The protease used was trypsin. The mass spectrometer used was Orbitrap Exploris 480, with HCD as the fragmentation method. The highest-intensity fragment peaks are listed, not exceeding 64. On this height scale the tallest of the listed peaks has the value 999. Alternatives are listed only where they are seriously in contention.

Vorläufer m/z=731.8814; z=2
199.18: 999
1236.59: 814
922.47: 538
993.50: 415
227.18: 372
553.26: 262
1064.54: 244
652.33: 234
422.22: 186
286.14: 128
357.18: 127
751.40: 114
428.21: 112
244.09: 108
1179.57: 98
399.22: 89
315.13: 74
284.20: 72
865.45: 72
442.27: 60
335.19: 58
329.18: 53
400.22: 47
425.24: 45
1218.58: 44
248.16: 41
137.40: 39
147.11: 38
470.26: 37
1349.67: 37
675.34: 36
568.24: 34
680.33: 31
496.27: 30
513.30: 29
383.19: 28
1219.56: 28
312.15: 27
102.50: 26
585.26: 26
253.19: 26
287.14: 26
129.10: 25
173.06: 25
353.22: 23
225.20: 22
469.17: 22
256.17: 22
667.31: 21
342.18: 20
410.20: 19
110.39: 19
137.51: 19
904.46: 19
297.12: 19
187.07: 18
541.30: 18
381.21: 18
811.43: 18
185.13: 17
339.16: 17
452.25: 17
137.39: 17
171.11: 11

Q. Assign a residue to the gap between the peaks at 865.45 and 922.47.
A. The match is glycine (G): gap 57.02, residue mass 57.02.

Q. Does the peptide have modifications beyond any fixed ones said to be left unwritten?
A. No.

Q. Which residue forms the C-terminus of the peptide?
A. Lysine, symbol K.

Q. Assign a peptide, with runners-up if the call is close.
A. LLGDAAGNVVMSSTK
Estimated confidence: 99%

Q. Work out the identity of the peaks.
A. 129.10 y1-H2O+; 147.11 y1+; 171.11 internal-LG; 173.06 internal-GD; 187.07 internal-DA; 199.18 a2+; 227.18 b2+; 244.09 internal-GDA; 248.16 y2+; 284.20 b3+; 286.14 internal-LGD; 315.13 internal-GDAA; 335.19 y3+; 342.18 internal-AGNV; 357.18 internal-LGDA; 381.21 b4-H2O+; 399.22 b4+; 422.22 y4+; 442.27 a5+; 452.25 b5-H2O+; 470.26 b5+; 513.30 a6+; 541.30 b6+; 553.26 y5+; 652.33 y6+; 675.34 y14++; 751.40 y7+; 811.43 b9+; 865.45 y8+; 904.46 y9-H2O+; 922.47 y9+; 993.50 y10+; 1064.54 y11+; 1179.57 y12+; 1218.58 y13-H2O+; 1219.56 y13-NH3+; 1236.59 y13+; 1349.67 y14+

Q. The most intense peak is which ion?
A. Peak at m/z 199.18, assigned a2+: the first 2 residues (LL), charge 1+, minus CO.

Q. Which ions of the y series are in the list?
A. y1, y2, y3, y4, y5, y6, y7, y8, y9, y10, y11, y12, y13 and y14.

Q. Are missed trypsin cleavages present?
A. No site was missed.

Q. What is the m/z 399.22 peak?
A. The peak at m/z 399.22 is the ion b4+, which here means the first 4 residues (LLGD), charge 1+.